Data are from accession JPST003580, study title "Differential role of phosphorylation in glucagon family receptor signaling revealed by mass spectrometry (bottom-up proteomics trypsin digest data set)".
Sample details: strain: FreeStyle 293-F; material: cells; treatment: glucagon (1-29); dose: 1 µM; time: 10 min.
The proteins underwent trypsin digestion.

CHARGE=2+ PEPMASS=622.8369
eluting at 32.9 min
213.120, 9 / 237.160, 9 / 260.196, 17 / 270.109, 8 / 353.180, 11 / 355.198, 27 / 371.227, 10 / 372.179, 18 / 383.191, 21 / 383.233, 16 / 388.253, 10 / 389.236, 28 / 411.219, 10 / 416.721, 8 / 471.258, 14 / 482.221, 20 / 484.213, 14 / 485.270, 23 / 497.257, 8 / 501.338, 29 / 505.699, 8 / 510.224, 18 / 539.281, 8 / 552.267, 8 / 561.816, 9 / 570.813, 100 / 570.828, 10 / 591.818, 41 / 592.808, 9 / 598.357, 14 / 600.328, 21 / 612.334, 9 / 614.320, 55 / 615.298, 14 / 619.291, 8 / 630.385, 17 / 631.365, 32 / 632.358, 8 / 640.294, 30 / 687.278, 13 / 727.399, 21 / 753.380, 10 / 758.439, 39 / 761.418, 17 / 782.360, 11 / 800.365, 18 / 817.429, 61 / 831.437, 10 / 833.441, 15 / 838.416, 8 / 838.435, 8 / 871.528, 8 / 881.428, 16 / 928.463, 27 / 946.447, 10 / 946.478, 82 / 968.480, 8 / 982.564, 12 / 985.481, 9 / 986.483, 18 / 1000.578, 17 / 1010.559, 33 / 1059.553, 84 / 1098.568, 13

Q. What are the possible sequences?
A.
- [+57.0215]-KLEGELEELK (0.85)

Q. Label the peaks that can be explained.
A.
- y9+, 1059.553
- y8+, 946.478
- y7+, 817.429
- y5+, 631.365
- y3+, 389.236
- y8-H2O+, 928.463
- b6-H2O++, 355.198
- b4+, 485.270
- b6+, 727.399
- internal ELE, 372.179
- y2+, 260.196
- b9+, 1098.568
- b3-NH3+, 411.219
- y3-H2O+, 371.227
- b8+, 985.481
- b7-H2O+, 838.435

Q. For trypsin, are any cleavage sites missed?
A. Missed sites: 1, after K1.

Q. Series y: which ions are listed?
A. y2, y3, y5, y7, y8 and y9.

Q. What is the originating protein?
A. Myosin-14 (MYH14, Q7Z406), residues 1638 to 1647.

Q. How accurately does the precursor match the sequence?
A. The theoretical value, m/z 622.8403, yields a relative error of -5.4 ppm.